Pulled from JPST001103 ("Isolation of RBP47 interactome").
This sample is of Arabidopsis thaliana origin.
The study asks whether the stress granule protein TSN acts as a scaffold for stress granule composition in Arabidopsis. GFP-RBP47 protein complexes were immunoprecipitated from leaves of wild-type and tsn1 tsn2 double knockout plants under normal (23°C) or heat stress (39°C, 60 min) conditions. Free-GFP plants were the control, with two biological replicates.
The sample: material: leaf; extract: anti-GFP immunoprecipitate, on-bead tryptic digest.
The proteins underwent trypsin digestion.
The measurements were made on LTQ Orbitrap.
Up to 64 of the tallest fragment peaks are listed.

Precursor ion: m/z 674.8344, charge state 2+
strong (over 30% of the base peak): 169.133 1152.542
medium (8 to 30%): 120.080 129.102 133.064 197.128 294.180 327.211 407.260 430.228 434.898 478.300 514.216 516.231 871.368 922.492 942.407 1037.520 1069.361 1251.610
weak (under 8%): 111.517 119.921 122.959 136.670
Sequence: PVDDSDLEAIFK (confident, 99%)
Monoisotopic mass: 1347.6558 Da
Mass error: -1.2 ppm
Intensity explained: 79%
Backbone bonds with an ion: 8 of 11
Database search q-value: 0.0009
Precursor neutral mass: 1347.654 Da
Stretches of unproven order: D6-E8, F11-K12
Matched peaks:
  120.080 imm F
  129.102 y1-H2O
  169.133 a2
  197.128 b2
  294.180 y2
  407.260 y3
  478.300 y4
  514.216 b5
  871.368 b8
  922.492 y8
  942.407 b9
  1037.520 y9
  1152.542 y10
  1251.610 y11